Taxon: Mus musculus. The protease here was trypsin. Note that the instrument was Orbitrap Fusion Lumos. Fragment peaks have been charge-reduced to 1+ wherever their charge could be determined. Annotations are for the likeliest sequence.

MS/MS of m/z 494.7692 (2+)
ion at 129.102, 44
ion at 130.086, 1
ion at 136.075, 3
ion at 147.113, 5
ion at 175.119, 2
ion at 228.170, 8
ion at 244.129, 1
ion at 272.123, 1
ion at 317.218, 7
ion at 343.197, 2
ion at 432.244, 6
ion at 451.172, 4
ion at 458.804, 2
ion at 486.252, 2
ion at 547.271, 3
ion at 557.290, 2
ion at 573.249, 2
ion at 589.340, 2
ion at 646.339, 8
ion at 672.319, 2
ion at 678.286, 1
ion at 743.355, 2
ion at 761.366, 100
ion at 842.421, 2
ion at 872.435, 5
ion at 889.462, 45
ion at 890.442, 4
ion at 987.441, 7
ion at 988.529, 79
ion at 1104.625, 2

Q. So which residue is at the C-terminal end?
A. K = lysine.

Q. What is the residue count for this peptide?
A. Residue count: 9.

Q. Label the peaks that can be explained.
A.
m/z 147.11: y(1) +K
m/z 317.22: y(3) +GL
m/z 432.24: y(4) +D
m/z 547.27: y(5) +D
m/z 646.34: y(6) +V
m/z 761.37: y(7) +D
m/z 889.46: y(8) +K
m/z 228.17: b(2) +VK
m/z 343.20: b(3) +D
m/z 557.29: b(5) +VD
m/z 672.32: b(6) +D
m/z 842.42: b(8) +GL
m/z 129.10: y(1)-H2O
m/z 130.09: y(1)-NH3
m/z 743.36: y(7)-H2O
m/z 872.44: y(8)-NH3
m/z 486.25: prec-NH3++
m/z 988.53: prec
m/z 244.13: internal KD

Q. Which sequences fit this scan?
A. VKDVDDGLK
Reliability: 99%

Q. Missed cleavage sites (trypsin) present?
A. The count is 1, after K2.

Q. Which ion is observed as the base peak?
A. m/z 761.366 is assigned as y(7), that is, the last 7 residues (DVDDGLK), charge 1+.